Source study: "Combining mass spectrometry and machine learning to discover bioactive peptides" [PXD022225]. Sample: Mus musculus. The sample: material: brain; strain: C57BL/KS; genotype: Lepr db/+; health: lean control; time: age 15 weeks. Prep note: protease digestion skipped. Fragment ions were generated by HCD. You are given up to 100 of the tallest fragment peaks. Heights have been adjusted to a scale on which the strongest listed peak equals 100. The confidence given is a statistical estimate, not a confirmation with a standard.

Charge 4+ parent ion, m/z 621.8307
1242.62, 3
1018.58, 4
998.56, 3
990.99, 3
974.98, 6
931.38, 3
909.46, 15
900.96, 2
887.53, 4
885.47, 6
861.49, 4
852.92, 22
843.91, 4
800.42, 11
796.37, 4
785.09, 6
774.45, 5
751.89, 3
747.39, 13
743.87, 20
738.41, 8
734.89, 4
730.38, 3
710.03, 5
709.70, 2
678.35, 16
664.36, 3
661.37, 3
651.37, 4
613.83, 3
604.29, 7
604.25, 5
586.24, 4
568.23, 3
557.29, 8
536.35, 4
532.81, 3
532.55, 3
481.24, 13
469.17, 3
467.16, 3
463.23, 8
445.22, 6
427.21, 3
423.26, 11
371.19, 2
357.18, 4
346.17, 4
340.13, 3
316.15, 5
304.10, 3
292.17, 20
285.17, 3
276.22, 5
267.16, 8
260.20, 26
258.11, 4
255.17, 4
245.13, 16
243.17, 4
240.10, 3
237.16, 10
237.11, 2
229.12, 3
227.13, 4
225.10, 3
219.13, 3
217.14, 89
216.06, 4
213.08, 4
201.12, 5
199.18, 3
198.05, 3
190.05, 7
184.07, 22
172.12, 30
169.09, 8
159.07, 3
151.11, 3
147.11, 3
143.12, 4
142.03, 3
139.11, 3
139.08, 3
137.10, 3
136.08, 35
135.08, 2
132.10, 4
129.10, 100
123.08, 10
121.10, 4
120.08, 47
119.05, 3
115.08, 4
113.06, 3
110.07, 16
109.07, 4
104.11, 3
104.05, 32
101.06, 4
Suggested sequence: MIIYRDLISHDELFSDIYKI [99%]
Calculated monoisotopic mass: 2483.2770 Da; Backbone bonds with an ion: 13 of 19; Neutral mass: 2483.294 Da; Order taken from the database: Y4-I8, S9-H10, D11-E12
Peak labels:
a2+: 217.14
Imm-F: 120.08
Imm-Y: 136.08
Imm-M: 104.05
y2+: 260.20
b12++: 743.87
int. YK: 292.17
Imm-H: 110.07
b2+: 245.13
y18+++: 747.39
y3+: 423.26
b13++: 800.42
y6+: 738.41
y19+++: 785.09
b16++: 974.98
y7+: 885.47
int. IS: 201.12
y17+++ isotope: 710.03
int. SDI: 316.15
y4+: 536.35
y2-NH3+: 243.17
y5+: 651.37
y1+: 132.10
b8+: 1018.58
y10+: 1242.62
int. DL: 229.12
int. SH: 225.10
int. SHDE: 469.17
y8+: 998.56
int. SHD: 340.13
y17+++: 709.70